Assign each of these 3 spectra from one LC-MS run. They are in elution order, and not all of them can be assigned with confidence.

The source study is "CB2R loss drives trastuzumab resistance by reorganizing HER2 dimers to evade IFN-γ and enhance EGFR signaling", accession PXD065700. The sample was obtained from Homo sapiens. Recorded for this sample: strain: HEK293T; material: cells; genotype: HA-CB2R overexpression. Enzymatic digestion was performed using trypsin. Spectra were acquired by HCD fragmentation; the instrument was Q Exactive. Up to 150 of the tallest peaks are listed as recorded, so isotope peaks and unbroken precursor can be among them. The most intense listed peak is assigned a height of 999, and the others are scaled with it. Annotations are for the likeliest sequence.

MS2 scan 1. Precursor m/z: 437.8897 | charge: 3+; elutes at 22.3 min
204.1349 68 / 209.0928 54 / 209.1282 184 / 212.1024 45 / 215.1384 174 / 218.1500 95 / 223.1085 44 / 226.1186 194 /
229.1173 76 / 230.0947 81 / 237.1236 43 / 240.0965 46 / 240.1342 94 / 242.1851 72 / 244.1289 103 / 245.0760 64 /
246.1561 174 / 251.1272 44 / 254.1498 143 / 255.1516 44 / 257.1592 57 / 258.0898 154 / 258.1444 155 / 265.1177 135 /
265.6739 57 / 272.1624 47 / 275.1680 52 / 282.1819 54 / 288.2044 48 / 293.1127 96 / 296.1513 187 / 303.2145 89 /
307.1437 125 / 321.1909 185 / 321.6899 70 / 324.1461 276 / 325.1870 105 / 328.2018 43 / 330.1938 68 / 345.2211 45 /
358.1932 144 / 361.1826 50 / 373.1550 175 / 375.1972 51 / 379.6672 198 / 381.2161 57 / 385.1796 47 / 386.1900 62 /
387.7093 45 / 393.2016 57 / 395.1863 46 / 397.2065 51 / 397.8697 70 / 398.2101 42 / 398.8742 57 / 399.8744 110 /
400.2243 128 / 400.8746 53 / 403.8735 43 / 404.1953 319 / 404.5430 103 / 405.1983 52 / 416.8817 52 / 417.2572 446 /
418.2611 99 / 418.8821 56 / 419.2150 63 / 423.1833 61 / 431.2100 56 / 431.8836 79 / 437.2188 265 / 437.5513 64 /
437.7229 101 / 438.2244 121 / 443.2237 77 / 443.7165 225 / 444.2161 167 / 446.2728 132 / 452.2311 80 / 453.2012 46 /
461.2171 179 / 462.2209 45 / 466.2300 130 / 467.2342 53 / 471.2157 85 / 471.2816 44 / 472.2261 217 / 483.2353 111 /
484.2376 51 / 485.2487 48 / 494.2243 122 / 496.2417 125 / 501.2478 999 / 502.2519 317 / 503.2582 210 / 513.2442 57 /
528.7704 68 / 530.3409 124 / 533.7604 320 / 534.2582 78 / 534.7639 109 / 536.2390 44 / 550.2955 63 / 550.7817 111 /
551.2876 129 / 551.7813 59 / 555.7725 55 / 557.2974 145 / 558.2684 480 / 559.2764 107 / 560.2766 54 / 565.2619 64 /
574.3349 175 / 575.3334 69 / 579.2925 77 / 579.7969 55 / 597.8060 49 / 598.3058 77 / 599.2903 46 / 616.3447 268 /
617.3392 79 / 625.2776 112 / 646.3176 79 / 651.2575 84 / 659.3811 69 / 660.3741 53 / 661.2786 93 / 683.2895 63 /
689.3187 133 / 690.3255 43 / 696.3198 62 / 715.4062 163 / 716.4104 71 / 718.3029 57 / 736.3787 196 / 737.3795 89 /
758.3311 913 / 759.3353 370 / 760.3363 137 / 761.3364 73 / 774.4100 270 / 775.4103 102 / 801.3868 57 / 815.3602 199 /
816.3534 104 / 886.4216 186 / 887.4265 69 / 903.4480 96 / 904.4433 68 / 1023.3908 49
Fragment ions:
212.10,b2
251.13,y4++
307.14,y2
379.67,y6++
397.21,b7-H2O++
399.87,y10+++
404.20,y3
405.20,y3 M+1
431.88,p-H2O+++
443.72,y7++
444.22,y7++ M+1
483.24,y4-H2O
484.24,y4-H2O M+1
501.25,y4
502.25,y4 M+1
503.26,y4 M+2
550.78,y9++
551.29,y9++ M+1
661.28,y5
758.33,y6
759.34,y6 M+1
760.34,y6 M+2
761.34,y6 M+3
886.42,y7
887.43,y7 M+1
First choice: [+57.0215]-GPTIKPC[+57.0215]PPC[+57.0215]K (60%); GPTIK[+57.0215]PC[+57.0215]PPC[+57.0215]K (10%)
Same sequence; the site is what is uncertain.
Observed mass: 1310.647 Da

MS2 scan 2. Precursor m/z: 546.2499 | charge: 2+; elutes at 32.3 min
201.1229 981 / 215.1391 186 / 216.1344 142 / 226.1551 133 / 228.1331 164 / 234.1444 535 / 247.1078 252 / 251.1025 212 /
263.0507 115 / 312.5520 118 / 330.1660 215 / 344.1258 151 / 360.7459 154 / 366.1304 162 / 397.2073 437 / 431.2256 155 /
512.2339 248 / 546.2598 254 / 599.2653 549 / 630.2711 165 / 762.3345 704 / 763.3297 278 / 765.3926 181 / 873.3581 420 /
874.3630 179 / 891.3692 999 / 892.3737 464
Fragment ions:
201.12,b2
216.13,y2-H2O
234.14,y2
251.10,internal YS
330.17,b3
366.13,internal YSD
397.21,y3
512.23,y4
599.27,y5
762.33,y6
873.36,y7-H2O
874.36,y7-H2O M+1
891.37,y7
892.37,y7 M+1
First choice: SLEYSDYSK (99%)
Calculated mass: 1090.4819 Da; Error: +3.1 ppm; Intensity explained: 73%; Bond coverage: 6 of 8; From protein: Translation initiation factor eIF2B subunit alpha (EIF2B1, Q14232); Observed mass: 1090.485 Da

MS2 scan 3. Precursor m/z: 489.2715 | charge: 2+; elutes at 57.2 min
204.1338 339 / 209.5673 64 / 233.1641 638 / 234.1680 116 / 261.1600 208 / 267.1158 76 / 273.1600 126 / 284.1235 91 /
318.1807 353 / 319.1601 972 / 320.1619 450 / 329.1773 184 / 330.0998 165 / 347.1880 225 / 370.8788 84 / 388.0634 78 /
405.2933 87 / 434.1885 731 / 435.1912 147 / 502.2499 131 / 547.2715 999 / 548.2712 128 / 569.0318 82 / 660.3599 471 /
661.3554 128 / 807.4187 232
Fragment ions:
204.13,y1
233.16,internal LF-CO
234.17,internal LF-CO M+1
261.16,internal LF
318.18,b3
319.16,y2
320.16,y2 M+1
434.19,y3
435.19,y3 M+1
547.27,y4
548.27,y4 M+1
660.36,y5
807.42,y6
First choice: GLFIIDDK[+57.0215] (45%); GLFIIDD[+57.0215]K (30%)
Same sequence; the site is what is uncertain.
Observed mass: 976.528 Da